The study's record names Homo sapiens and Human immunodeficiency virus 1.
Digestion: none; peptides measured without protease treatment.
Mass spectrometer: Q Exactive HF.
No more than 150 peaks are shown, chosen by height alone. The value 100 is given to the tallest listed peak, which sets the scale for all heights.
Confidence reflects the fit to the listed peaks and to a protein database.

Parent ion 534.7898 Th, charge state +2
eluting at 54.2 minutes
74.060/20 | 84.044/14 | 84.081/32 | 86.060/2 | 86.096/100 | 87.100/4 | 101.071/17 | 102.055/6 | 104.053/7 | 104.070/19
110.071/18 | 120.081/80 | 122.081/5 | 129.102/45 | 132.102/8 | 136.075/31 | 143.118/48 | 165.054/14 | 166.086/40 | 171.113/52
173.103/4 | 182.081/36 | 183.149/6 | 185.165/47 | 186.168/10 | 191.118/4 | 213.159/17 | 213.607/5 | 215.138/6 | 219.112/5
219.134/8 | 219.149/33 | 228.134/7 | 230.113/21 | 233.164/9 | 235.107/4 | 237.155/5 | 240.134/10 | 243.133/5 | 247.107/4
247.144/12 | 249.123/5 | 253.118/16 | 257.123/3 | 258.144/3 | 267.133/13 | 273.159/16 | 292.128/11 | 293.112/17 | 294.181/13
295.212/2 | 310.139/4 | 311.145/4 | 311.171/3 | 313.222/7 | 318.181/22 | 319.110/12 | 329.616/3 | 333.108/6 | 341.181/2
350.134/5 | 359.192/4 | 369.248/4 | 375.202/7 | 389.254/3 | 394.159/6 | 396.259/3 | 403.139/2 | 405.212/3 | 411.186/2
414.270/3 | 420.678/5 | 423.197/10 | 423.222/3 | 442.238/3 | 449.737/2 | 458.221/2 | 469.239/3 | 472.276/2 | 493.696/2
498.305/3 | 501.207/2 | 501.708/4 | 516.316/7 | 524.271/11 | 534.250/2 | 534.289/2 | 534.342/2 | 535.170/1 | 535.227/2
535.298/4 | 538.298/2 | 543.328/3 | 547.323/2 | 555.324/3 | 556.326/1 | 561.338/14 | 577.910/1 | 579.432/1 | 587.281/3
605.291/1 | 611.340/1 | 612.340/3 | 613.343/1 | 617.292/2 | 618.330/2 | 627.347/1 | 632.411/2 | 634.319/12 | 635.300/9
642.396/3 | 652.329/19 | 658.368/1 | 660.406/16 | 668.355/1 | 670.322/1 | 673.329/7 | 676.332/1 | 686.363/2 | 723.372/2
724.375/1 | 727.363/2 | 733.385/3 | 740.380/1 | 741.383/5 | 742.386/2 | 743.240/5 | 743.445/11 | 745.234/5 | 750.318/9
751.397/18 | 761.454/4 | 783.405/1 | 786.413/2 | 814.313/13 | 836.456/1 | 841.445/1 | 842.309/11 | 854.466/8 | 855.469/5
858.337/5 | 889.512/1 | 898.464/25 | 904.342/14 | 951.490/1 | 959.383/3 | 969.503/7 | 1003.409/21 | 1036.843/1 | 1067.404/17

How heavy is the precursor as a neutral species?
1067.565 Da, the result of (m/z minus 1.00728) times 2.

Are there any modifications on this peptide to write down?
No modifications to list.

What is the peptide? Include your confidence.
1. VAFVQTEKF - 99%

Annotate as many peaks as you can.
74.060 = T immonium, 84.044 = E-H2O immonium, 84.081 = K-NH3 immonium, 101.071 = Q immonium, 102.055 = E immonium, 120.081 = F immonium, 143.118 = a2, 166.086 = y1, 171.113 = b2, 294.181 = y2, 318.181 = b3, 341.181 = internal TEK-H2O, 359.192 = internal TEK, 375.202 = internal FVQ, 405.212 = y3-H2O, 423.222 = y3, 449.737 = y7²⁺, 458.221 = internal VQTE, 524.271 = y4, 634.319 = y5-H2O, 635.300 = y5-NH3, 652.329 = y5, 733.385 = y6-H2O, 751.397 = y6, 898.464 = y7, 951.490 = y8-H2O, 969.503 = y8

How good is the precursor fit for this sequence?
theoretical_mz=534.7898; error=-0.1 ppm.

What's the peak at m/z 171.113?
The signal at m/z 171.113 is annotated b2: the first 2 residues (VA), charge 1+.

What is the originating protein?
N-acyl-aromatic-L-amino acid amidohydrolase (carboxylate-forming) (ACY3, Q96HD9, Homo sapiens), residues 293 to 301.

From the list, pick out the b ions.
b2 and b3.